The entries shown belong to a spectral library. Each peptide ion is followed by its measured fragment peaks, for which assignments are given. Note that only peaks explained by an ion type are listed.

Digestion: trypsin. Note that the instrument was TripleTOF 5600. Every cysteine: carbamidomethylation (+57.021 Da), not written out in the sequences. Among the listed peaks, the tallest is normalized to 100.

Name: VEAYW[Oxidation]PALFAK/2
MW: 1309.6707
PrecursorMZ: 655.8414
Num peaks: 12
120.083 12 imm. F
201.121 10 a2
229.120 63 b2
300.154 16 b3
365.223 17 y3
437.183 10 internal AYW[Oxidation]
646.394 100 y6
665.281 12 b5
848.475 30 y7
1011.532 29 y8
1082.571 46 y9
1211.608 5 y10
Assignment confidence: very likely